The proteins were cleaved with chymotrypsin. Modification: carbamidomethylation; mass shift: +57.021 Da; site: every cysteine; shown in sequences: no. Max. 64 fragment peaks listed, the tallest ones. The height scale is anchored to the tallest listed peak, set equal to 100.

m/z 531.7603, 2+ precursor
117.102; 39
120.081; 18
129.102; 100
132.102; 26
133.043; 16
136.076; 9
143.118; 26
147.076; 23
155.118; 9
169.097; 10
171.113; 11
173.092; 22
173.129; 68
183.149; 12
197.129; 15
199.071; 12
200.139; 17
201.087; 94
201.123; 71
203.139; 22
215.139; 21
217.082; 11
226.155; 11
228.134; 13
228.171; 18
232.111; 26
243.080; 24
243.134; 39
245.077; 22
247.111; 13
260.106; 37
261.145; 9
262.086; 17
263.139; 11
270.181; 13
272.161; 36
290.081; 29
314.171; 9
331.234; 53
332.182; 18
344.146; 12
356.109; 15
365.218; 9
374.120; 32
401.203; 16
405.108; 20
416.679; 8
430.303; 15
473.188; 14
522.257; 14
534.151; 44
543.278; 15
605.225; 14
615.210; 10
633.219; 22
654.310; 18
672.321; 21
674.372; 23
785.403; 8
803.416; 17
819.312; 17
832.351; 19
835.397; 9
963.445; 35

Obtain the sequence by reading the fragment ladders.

Precursor (2+) at m/z 531.7603: neutral mass 1061.506 Da.

y-ion ladder, read starting at the C-terminus, from H2O plus a proton (19.018):
y1 132.102: +113.084 = L/I
y2 203.139: +71.037 = A
y3 331.234: +128.095 = K
y4 430.303: +99.069 = V
y6 674.372: +244.069 = a gap that could be D + E, or M(+15.99) + P
y7 803.416: +129.044 = E
y8 963.445: +160.029 = C(+57.02)
Remainder from the last y ion to MH+: 99.07 = V

For the b series, read from the N-terminus and start from a proton (1.007):
b2 260.106: +259.099 = a gap that could be C(+57.02) + V, or M + Q
b 633.219: +373.113 = a gap, left open

Sequence with mass gaps: VCE[gap 244.069]VKAL. L is written for L/I.

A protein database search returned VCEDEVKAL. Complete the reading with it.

244.069 = DE (calculated 244.070)
Calculated mass 1061.506 Da; observed 1061.506 Da.

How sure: 0.99
Identified fragments:
m/z 132.10: y1
m/z 133.04: immonium C(cam)
m/z 203.14: y2
m/z 232.11: a2
m/z 260.11: b2
m/z 331.23: y3
m/z 430.30: y4
m/z 605.23: a5
m/z 615.21: b5-18
m/z 633.22: b5
m/z 674.37: y6
m/z 785.40: y7-18
m/z 803.42: y7
m/z 963.45: y8